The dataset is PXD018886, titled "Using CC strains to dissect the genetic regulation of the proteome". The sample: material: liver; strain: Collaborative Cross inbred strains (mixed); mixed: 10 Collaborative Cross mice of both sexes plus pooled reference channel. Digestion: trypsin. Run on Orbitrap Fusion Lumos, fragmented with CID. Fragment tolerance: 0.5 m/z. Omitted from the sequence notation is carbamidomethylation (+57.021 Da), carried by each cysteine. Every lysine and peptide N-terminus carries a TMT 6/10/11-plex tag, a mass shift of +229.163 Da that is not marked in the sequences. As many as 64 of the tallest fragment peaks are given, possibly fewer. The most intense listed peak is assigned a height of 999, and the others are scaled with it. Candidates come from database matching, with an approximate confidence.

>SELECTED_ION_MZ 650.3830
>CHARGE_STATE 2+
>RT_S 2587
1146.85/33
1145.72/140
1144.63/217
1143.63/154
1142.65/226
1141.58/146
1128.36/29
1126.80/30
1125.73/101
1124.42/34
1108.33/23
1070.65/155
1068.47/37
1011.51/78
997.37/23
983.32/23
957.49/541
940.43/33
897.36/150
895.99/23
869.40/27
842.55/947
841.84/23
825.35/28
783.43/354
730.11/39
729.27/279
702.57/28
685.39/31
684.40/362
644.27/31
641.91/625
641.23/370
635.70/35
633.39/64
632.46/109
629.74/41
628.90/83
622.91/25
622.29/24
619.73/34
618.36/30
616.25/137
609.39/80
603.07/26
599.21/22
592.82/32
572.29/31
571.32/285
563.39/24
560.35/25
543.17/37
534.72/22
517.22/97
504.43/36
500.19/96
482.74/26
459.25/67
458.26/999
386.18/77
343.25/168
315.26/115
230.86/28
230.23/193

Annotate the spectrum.
  315.26 a1
  343.25 b1
  386.18 y4-NH3
  458.26 b2
  459.25 b2 13C
  500.19 y5-NH3
  517.22 y5
  571.32 b3
  572.29 b3 13C
  599.21 y6-NH3
  616.25 y6
  641.23 precursor-H2O²⁺
  684.40 b4
  685.39 b4 13C
  729.27 y7
  730.11 y7 13C
  783.43 b5
  825.35 y8-NH3
  842.55 y8
  940.43 y9-NH3
  957.49 y9
  1011.51 b7
  1068.47 b8
  1125.73 b9
  1126.80 b9 13C

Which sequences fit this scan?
{"IDILVNNGGR": "almost certain, 99%"}

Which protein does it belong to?
Dehydrogenase/reductase SDR family member 7 (Dhrs7, Q9CXR1), residues 132 to 141.

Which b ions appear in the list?
b1, b2, b3, b4, b5, b7, b8 and b9.

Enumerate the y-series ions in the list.
y5, y6, y7, y8 and y9.

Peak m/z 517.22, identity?
The ion observed at m/z 517.22 is y5. It represents the last 5 residues (NNGGR), charge 1+.